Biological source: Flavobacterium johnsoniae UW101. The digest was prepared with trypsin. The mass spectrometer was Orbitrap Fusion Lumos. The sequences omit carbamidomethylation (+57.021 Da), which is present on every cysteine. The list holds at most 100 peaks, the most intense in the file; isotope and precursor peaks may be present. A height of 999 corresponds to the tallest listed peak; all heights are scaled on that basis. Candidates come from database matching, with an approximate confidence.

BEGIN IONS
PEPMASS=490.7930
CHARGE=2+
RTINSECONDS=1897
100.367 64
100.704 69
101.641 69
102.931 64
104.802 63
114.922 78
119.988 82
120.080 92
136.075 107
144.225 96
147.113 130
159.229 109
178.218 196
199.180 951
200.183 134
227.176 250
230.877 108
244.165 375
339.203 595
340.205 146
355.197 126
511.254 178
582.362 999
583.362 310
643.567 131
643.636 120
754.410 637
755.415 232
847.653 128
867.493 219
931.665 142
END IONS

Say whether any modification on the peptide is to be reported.
No, none to report.

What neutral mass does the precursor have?
979.571 Da, calculated as (m/z − 1.00728) × 2.

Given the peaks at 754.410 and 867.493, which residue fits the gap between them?
The residue matching the gap of 113.083 is leucine or isoleucine (L/I), residue mass 113.084.

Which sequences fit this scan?
LLGDPLQPK, 0.99

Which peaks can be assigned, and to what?
y(1)	147.113
a(2)	199.180
a(2) M+1	200.183
b(2)	227.176
y(2)	244.165
int. PLQ	339.203
int. PLQ M+1	340.205
y(3)-17	355.197
y(5)	582.362
y(5) M+1	583.362
y(7)	754.410
y(7) M+1	755.415
y(8)	867.493

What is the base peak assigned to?
m/z 582.362 represents y(5), namely the last 5 residues (PLQPK), charge 1+.

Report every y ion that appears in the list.
y1, y2, y5, y7 and y8.

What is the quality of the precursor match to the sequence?
By calculation the m/z is 490.7924, which means an error of +1.2 ppm.